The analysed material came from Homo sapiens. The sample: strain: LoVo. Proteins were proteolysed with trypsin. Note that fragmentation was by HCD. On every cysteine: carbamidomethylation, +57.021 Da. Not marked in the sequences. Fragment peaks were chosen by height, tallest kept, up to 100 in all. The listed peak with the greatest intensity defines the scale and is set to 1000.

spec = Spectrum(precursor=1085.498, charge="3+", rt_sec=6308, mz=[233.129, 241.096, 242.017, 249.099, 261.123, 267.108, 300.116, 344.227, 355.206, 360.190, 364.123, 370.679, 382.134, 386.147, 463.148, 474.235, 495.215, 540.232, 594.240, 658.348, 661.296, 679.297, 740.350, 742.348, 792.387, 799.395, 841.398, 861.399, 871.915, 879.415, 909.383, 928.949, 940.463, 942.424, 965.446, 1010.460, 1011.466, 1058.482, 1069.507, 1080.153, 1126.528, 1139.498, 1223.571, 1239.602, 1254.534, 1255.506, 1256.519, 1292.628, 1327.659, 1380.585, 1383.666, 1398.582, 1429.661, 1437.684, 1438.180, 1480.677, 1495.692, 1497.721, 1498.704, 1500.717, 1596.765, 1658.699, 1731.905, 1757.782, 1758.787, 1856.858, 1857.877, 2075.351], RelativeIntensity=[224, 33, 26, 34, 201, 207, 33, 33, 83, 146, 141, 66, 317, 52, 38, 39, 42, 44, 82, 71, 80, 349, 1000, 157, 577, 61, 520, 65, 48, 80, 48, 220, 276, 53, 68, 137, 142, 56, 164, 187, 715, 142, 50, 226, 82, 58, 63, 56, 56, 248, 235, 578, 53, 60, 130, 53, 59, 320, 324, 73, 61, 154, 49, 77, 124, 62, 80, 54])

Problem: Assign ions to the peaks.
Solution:
- 355.206: y3 +HAK
- 740.350: y6 +PCQ
- 370.679: y6^2+
- 841.398: y7 +T
- 940.463: y8 +V
- 1069.507: y9 +E
- 1126.528: y10 +G
- 1239.602: y11 +L
- 1383.666: y13 +GS
- 1497.721: y14 +N
- 1596.765: y15 +V
- 928.949: y17^2+ +PY
- 1058.482: y20^2+ +DGS
- 267.108: b2 +HE
- 382.134: b3 +D
- 679.297: b6 +PSI
- 792.387: b7 +I
- 879.415: b8 +S
- 1010.460: b9 +M
- 1139.498: b10 +E
- 1254.534: b11 +D
- 1398.582: b13 +GS
- 1658.699: b15 +PY
- 1757.782: b16 +V
- 1480.677: y14-17
- 871.915: y16-17^2+
- 249.099: b2-18
- 364.123: b3-18
- 661.296: b6-18
- 861.399: b8-18
- 1380.585: b13-18
- 233.129: internal PY-28
- 261.123: internal PY
- 300.116: internal DPS
- 360.190: internal PYV
- 386.147: internal PCQ
- 463.148: internal SMED
- 474.235: internal PYVN
- 594.240: internal PCQHA
- 1011.466: b9 iso1
- 1758.787: b16 iso1

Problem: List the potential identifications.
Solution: {"HEDPSIISMEDGSPYVNGSLGEVTPCQHAK": 0.99}